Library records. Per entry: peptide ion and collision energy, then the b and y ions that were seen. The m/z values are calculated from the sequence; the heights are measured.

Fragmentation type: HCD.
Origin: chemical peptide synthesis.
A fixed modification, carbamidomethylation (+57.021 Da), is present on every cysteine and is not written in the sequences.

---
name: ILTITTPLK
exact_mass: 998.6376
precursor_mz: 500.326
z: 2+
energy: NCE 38
Mz: [147.11, 227.18, 260.20, 328.22, 357.25, 458.30, 559.34, 672.43, 773.48, 886.56]
intensity: [37, 43, 13, 6, 100, 16, 20, 11, 47, 8]
ion: ["y1", "b2", "y2", "b3", "y3", "y4", "y5", "y6", "y7", "y8"]

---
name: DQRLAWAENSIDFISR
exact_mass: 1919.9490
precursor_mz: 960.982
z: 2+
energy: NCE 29
Mz: [175.12, 400.19, 522.30, 584.32, 839.44, 903.47, 951.49, 970.47, 1080.53, 1151.57, 1284.63, 1337.65, 1399.66, 1408.69, 1521.77]
intensity: [4, 2, 13, 1, 1, 100, 8, 2, 2, 4, 4, 2, 10, 2, 2]
ion: ["y1", "b3", "y4", "b5", "y14(2+)", "y15(2+)", "y8", "b8", "y9", "y10", "b11", "y11", "b12", "y12", "y13"]

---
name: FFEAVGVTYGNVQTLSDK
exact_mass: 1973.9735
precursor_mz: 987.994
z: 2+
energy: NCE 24
Mz: [147.11, 262.14, 295.14, 349.17, 424.19, 462.26, 495.22, 563.30, 594.29, 651.31, 691.35, 691.36, 750.38, 790.43, 840.93, 851.43, 904.47, 961.49, 1124.56, 1225.61, 1284.63, 1324.67, 1381.70, 1480.76, 1551.80, 1680.84]
intensity: [6, 4, 23, 21, 24, 6, 53, 12, 23, 28, 15, 15, 21, 5, 3, 8, 8, 42, 38, 94, 3, 15, 100, 20, 7, 4]
ion: ["y1", "y2", "b2", "y3", "b3", "y4", "b4", "y5", "b5", "b6", "y13(2+)", "y6", "b7", "y7", "y16(2+)", "b8", "y8", "y9", "y10", "y11", "b12", "y12", "y13", "y14", "y15", "y16"]

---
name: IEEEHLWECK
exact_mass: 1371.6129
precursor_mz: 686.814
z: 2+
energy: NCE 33
Mz: [147.11, 243.13, 307.14, 372.18, 436.19, 436.71, 501.22, 501.23, 533.75, 565.75, 622.27, 630.27, 638.28, 735.35, 751.36, 872.41, 937.44, 1001.45, 1066.48, 1130.49, 1226.51, 1259.54]
intensity: [23, 59, 100, 16, 24, 19, 11, 11, 2, 19, 76, 42, 49, 48, 39, 42, 14, 20, 23, 41, 5, 22]
ion: ["y1", "b2", "y2", "b3", "y3", "y6(2+)", "b4", "y7(2+)", "b8(2+)", "y8(2+)", "y4", "y9(2+)", "b5", "y5", "b6", "y6", "b7", "y7", "b8", "y8", "b9", "y9"]

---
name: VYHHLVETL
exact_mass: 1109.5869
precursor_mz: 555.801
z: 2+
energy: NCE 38
Mz: [132.10, 233.15, 263.14, 269.13, 325.67, 356.21, 362.19, 375.21, 400.20, 439.73, 490.25, 537.26, 650.34, 711.40, 749.41, 848.46, 878.45, 979.50]
intensity: [66, 70, 4, 3, 21, 2, 2, 13, 93, 8, 1, 89, 100, 3, 31, 3, 15, 1]
ion: ["y1", "y2", "b2", "b4(2+)", "b5(2+)", "y6(2+)", "y3", "b6(2+)", "b3", "b7(2+)", "b8(2+)", "b4", "b5", "y6", "b6", "y7", "b7", "b8"]

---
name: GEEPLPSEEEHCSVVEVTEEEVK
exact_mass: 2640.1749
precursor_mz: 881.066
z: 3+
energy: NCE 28
Mz: [147.11, 187.07, 246.18, 316.11, 413.17, 526.25, 633.31, 734.36, 833.43, 962.47, 1009.95, 1058.47, 1061.54, 1115.02, 1163.54, 1247.64, 1407.67]
intensity: [4, 39, 4, 10, 7, 7, 4, 10, 7, 12, 6, 100, 9, 8, 37, 5, 6]
ion: ["y1", "b2", "y2", "b3", "b4", "b5", "y5", "y6", "y7", "y8", "y17(2+)", "y18(2+)", "y9", "y19(2+)", "y20(2+)", "y11", "y12"]